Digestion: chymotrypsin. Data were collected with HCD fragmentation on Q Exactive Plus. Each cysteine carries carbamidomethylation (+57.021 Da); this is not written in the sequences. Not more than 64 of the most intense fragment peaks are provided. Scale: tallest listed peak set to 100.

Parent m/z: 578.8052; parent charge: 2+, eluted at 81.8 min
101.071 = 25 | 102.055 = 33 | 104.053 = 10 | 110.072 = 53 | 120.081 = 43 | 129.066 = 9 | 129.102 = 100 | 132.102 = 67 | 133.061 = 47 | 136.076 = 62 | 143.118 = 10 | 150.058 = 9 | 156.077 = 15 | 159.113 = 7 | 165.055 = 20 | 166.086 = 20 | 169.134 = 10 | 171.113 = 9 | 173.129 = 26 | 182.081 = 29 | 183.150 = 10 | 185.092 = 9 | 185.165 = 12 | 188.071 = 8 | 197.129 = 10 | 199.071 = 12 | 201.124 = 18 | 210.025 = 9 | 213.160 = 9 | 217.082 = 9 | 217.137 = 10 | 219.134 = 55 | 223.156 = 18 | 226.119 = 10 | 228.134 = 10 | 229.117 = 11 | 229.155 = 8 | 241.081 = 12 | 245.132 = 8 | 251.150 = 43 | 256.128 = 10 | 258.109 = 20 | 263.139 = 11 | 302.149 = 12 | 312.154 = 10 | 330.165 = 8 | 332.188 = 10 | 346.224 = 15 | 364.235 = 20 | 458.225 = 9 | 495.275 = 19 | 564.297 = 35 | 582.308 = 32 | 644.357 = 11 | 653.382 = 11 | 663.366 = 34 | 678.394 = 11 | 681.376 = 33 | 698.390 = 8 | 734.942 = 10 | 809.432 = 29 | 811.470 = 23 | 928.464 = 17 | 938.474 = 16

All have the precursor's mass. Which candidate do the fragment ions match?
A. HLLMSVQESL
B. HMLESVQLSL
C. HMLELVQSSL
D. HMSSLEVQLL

HLLMSVQESL (A). The counts of b and y ions that match are 9 for A, 3 for B, 3 for C and 1 for D.

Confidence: 0.99
Peak assignments: 101.07 imm(Q); 102.06 imm(E); 104.05 imm(M); 110.07 imm(H); 132.10 y1; 199.07 internal-ES-H2O; 201.12 y2-H2O; 217.08 internal-ES; 217.14 internal-LM-CO; 219.13 y2; 223.16 a2; 228.13 internal-VQ; 245.13 internal-LM; 251.15 b2; 258.11 internal-QE; 330.17 y3-H2O; 332.19 b6-H2O 2+; 346.22 b3-H2O; 364.24 b3; 458.23 y4-H2O; 495.28 b4; 564.30 b5-H2O; 582.31 b5; 653.38 a6; 663.37 b6-H2O; 681.38 b6; 809.43 b7; 938.47 b8